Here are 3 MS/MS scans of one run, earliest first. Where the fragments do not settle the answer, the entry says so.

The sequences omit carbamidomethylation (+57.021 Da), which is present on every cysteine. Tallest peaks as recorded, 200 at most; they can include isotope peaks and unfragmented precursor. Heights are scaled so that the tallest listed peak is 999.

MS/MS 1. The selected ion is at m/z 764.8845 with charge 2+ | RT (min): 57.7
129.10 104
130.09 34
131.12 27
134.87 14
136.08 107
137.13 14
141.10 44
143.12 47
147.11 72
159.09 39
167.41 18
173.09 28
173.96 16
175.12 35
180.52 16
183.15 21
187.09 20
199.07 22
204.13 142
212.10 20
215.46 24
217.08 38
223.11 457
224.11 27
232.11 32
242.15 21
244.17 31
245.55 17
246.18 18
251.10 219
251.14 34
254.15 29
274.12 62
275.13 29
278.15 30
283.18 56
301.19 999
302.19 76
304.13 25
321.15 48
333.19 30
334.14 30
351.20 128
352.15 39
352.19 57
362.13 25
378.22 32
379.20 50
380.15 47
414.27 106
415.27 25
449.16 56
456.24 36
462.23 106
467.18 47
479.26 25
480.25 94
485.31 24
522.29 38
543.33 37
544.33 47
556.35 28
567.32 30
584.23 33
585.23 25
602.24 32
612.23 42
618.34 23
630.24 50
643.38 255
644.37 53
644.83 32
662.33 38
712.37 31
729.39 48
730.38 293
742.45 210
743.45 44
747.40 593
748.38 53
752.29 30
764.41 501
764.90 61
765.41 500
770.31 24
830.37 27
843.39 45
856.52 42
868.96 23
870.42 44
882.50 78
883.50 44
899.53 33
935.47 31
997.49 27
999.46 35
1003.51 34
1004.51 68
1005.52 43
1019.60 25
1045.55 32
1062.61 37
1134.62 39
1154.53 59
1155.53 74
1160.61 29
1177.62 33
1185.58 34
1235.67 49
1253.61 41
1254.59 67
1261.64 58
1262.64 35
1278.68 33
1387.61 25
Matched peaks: 129.10: y1-H2O | 130.09: y1-NH3 | 136.08: immonium Y | 147.11: y1 | 173.09: internal TA | 199.07: internal TD-H2O | 204.13: y2 | 217.08: internal TD | 223.11: a2 | 224.11: a2 isotope | 251.10: b2 | 283.18: y3-H2O | 301.19: y3 | 302.19: y3 isotope | 321.15: internal YR(+0.98) | 334.14: b3-H2O | 352.15: b3 | 362.13: internal YTD-H2O | 380.15: internal YTD | 414.27: y4 | 415.27: y4 isotope | 449.16: b4-H2O | 467.18: b4 | 485.31: y5 | 602.24: a5 | 612.23: b5-H2O | 630.24: b5 | 643.38: y7 | 644.37: y7 isotope | 712.37: y13-H2O++ | 742.45: y8 | 743.45: y8 isotope | 770.31: b6-NH3 | 882.50: y9-NH3 | 883.50: y9-NH3 isotope | 899.53: y9 | 1160.61: y11-NH3 | 1177.62: y11 | 1261.64: y12-NH3 | 1262.64: y12-NH3 isotope | 1278.68: y12
Likeliest peptide: SYTDYR(+0.98)VGTALPGK
Assignment confidence: 0.90

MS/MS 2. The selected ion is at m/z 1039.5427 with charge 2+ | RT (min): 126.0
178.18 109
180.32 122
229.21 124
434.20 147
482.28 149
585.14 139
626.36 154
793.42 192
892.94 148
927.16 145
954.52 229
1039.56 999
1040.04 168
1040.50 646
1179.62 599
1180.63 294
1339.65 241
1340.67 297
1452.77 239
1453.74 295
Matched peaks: 482.28: y4 | 626.36: b6 | 954.52: y8 | 1179.62: y11 | 1180.63: y11 isotope | 1339.65: y12 | 1452.77: y13
Likeliest peptide: LLADNVICPGAPDFLAHVR
Assignment confidence: 0.90

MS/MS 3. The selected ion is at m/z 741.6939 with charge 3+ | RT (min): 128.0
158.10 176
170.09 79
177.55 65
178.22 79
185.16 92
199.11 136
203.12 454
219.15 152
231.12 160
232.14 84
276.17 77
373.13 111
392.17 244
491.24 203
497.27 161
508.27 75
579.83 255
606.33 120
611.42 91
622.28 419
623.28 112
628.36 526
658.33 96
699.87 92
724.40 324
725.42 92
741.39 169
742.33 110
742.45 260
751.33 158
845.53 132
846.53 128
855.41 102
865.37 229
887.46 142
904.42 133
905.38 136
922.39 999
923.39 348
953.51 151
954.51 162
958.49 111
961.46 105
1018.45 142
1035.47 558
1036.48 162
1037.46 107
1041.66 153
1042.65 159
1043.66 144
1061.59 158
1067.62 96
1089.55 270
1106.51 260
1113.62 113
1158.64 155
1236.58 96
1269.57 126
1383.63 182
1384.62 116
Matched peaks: no ion series assigned
Likeliest peptide: none found

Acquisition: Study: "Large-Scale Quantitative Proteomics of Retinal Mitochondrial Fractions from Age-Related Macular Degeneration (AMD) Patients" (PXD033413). The biological material was derived from Homo sapiens. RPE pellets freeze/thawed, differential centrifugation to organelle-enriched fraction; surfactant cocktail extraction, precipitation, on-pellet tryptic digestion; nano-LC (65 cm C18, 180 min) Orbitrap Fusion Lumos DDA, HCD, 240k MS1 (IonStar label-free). Sample conditions: material: retinal pigment epithelium, organelle-enriched fraction; clinical group: early AMD (Minnesota Grading System stage 2). Peptides were produced with trypsin as the protease. The spectra were recorded on Orbitrap Fusion Lumos.